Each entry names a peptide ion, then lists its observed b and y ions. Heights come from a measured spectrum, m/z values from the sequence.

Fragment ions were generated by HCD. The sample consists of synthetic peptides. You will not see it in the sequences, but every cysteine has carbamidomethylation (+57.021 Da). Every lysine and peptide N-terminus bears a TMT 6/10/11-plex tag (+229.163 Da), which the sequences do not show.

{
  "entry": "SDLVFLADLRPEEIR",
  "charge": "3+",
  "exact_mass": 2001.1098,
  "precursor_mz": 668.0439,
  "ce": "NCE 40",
  "peak_mz": [175.12, 288.20, 317.20, 322.17, 400.22, 417.25, 432.23, 456.77, 514.28, 545.31, 606.34, 643.34, 644.38, 679.88, 680.40, 729.41, 785.95, 791.45, 793.44, 843.46, 857.96, 904.53, 912.53, 914.51, 975.57, 1027.55, 1090.60, 1203.68],
  "y": [58, 89, 8, 10, 5, 12, 77, 100, 2, 67, 1, 66, 83, 3, 5, 3, 6, 42, 9, 2, 6, 10, 6, 3, 4, 1, 18, 1],
  "ann": ["y1", "y2", "b1", "y5²⁺", "y6²⁺", "y3", "b2", "y7²⁺", "y8²⁺", "b3", "y10²⁺", "y5", "b4", "y11²⁺", "b10²⁺", "y12²⁺", "y13²⁺", "b5", "b12²⁺", "y14²⁺", "b13²⁺", "b6", "y7", "b14²⁺", "b7", "y8", "b8", "b9"]
}

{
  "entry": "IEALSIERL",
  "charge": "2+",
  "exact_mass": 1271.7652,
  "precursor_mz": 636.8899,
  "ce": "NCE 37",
  "peak_mz": [132.10, 288.20, 343.25, 417.25, 472.30, 530.33, 543.33, 571.34, 617.36, 656.42, 730.45, 743.45, 801.48, 856.53, 930.53, 985.58],
  "y": [9, 90, 77, 12, 67, 7, 67, 82, 25, 65, 14, 100, 38, 22, 60, 35],
  "ann": ["y1", "y2", "b1", "y3", "b2", "y4", "b3", "b8²⁺", "y5", "b4", "y6", "b5", "y7", "b6", "y8", "b7"]
}

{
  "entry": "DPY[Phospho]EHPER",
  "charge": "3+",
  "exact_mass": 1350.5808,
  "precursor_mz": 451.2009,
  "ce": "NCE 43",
  "peak_mz": [175.12, 201.11, 269.64, 304.16, 345.20, 401.21, 442.25, 476.19, 504.20, 538.27, 667.32, 685.28, 814.32, 910.35],
  "y": [72, 3, 8, 13, 100, 95, 32, 4, 10, 15, 7, 13, 8, 8],
  "ann": ["y1", "y3²⁺", "y4²⁺", "y2", "b1", "y3", "b2", "b5²⁺", "y7²⁺", "y4", "y5", "b3", "b4", "y6"]
}